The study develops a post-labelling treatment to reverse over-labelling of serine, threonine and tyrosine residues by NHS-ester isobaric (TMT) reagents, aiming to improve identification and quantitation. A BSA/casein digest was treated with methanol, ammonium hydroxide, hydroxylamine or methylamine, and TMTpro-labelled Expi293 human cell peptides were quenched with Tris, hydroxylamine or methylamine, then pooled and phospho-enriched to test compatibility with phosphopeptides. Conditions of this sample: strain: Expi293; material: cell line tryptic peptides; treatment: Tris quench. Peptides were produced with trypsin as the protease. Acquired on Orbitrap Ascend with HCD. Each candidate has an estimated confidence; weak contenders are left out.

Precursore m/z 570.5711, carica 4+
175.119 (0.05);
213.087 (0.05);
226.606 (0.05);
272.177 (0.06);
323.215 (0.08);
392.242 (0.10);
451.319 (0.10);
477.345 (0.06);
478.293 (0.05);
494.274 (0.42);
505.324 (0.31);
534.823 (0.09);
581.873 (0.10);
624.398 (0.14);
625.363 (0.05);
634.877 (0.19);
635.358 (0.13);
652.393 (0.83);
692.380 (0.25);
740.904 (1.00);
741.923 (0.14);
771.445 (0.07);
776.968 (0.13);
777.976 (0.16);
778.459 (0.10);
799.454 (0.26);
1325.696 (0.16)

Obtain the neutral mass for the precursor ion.
A neutral mass of 2278.255 Da follows from (m/z − 1.00728) × 4.

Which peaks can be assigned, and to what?
y1	175.119
y2	272.177
b1	392.242
a2	477.345
y5²⁺	478.293
y10³⁺	494.274
b2	505.324
y6²⁺	534.823
a3	624.398
y8²⁺	634.877
b3	652.393
y9²⁺	692.380
y10²⁺	740.904
b4	799.454

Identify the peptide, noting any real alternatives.
(tmtpro)-SLFFPDEAINK(tmtpro)HPR [almost certain]

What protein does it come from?
Glutamate--cysteine ligase catalytic subunit (GCLC, P48506, Homo sapiens), residues 172 to 185; it is shared, with other genes numbering 1.

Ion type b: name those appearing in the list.
b1, b2, b3 and b4.

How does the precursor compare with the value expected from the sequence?
A theoretical m/z of 570.5753 puts the error at -7.3 ppm.

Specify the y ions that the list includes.
y1, y2, y5, y6, y8, y9 and y10.